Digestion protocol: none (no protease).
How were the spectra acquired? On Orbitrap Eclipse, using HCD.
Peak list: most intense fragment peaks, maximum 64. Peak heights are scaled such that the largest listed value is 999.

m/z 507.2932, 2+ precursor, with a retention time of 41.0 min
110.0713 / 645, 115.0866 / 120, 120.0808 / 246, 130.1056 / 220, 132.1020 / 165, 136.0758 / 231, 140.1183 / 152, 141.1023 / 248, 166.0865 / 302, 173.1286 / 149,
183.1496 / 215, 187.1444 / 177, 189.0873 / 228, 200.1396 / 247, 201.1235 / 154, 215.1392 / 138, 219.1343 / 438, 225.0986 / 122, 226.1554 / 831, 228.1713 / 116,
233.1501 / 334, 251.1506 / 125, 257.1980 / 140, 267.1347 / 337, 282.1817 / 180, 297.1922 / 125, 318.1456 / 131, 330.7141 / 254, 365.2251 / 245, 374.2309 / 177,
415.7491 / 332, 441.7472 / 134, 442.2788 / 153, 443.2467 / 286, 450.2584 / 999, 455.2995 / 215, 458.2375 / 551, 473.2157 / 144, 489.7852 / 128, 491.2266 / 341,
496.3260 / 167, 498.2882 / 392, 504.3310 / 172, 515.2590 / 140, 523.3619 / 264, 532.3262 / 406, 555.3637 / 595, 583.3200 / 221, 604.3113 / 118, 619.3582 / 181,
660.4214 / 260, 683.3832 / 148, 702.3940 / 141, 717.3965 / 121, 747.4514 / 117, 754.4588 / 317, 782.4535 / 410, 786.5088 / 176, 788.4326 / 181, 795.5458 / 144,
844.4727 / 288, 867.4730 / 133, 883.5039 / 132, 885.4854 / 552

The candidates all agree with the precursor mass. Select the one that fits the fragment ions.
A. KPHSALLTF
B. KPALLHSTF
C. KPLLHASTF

B, i.e. KPALLHSTF. b and y ions matched: 8 for A, 15 for B and 10 for C.

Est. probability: 0.99
Annotated peaks: b2 (226.1554); immonium H (110.0713); y8 (885.4854); internal PALLH (532.3262); p-H2O^2 (498.2882); y4 (491.2266); y2 (267.1347); b8-H2O^2 (415.7491); y1 (166.0865); y8^2 (443.2467); b5 (523.3619); b6 (660.4214); b6^2 (330.7141); immonium F (120.0808); b7-H2O^2 (365.2251); internal PALLHS (619.3582); y7 (788.4326); internal PAL (282.1817); b7^2 (374.2309); y4-H2O (473.2157); y8-H2O (867.4730); b3 (297.1922); y6 (717.3965); y5 (604.3113); b7 (747.4514)